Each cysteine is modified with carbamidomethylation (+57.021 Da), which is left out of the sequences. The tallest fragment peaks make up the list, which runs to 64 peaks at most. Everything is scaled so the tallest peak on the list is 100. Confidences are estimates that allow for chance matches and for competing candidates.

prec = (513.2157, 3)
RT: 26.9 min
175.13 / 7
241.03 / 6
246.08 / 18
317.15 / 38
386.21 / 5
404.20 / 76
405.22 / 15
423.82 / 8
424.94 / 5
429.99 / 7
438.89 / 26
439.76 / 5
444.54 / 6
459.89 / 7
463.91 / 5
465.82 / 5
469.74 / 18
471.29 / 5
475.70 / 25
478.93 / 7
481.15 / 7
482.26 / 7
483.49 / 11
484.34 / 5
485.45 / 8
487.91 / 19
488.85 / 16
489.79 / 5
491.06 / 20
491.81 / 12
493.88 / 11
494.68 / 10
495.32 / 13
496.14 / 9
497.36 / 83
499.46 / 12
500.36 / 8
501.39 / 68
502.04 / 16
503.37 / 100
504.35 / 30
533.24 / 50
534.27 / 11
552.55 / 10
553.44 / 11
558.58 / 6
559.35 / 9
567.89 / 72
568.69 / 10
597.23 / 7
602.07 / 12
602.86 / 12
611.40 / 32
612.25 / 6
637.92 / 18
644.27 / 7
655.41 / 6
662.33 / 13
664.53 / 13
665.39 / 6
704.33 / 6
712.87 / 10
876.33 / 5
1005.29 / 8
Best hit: LPGLESPEEESAAR + an iron(III) ion in place of three protons (+52.911 Da) (site open)
Match probability: 0.90
Protein match: Uncharacterized protein Rv1265 (Rv1265, P9WM49)
Peak identities:
175.13 / 7 (y1)
241.03 / 6 (unknown)
246.08 / 18 (y2)
317.15 / 38 (y3)
386.21 / 5 (y4-H2O)
404.20 / 76 (y4)
405.22 / 15 (y4+i)
423.82 / 8 (unknown)
424.94 / 5 (unknown)
429.99 / 7 (unknown)
438.89 / 26 (b8^2)
439.76 / 5 (unknown)
444.54 / 6 (unknown)
459.89 / 7 (unknown)
463.91 / 5 (unknown)
465.82 / 5 (unknown)
469.74 / 18 (unknown)
471.29 / 5 (unknown)
475.70 / 25 (unknown)
478.93 / 7 (unknown)
481.15 / 7 (unknown)
482.26 / 7 (unknown)
483.49 / 11 (unknown)
484.34 / 5 (unknown)
485.45 / 8 (unknown)
487.91 / 19 (unknown)
488.85 / 16 (unknown)
489.79 / 5 (unknown)
491.06 / 20 (unknown)
491.81 / 12 (unknown)
493.88 / 11 (unknown)
494.68 / 10 (unknown)
495.32 / 13 (unknown)
496.14 / 9 (unknown)
497.36 / 83 (unknown)
499.46 / 12 (unknown)
500.36 / 8 (unknown)
501.39 / 68 (unknown)
502.04 / 16 (unknown)
503.37 / 100 (b9^2)
504.35 / 30 (unknown)
533.24 / 50 (y5)
534.27 / 11 (y5+i)
552.55 / 10 (unknown)
553.44 / 11 (unknown)
558.58 / 6 (unknown)
559.35 / 9 (unknown)
567.89 / 72 (b10^2)
568.69 / 10 (unknown)
597.23 / 7 (unknown)
602.07 / 12 (unknown)
602.86 / 12 (unknown)
611.40 / 32 (b11^2)
612.25 / 6 (unknown)
637.92 / 18 (b12-H2O^2)
644.27 / 7 (y6-H2O)
655.41 / 6 (unknown)
662.33 / 13 (y6)
664.53 / 13 (y12^2)
665.39 / 6 (unknown)
704.33 / 6 (unknown)
712.87 / 10 (y13^2)
876.33 / 5 (b8)
1005.29 / 8 (b9)

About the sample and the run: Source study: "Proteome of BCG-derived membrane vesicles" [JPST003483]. Sample: Mycobacterium tuberculosis variant bovis BCG. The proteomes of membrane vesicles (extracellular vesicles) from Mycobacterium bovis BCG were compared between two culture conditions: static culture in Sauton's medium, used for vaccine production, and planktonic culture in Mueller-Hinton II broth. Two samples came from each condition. Sample conditions: strain: BCG; material: membrane vesicles; extract: SDS-PAGE in-gel tryptic digest. The proteins underwent trypsin digestion. Tandem mass spectra were obtained on LTQ Orbitrap Velos Pro. MS2 resolution: low (0.5 m/z tolerance).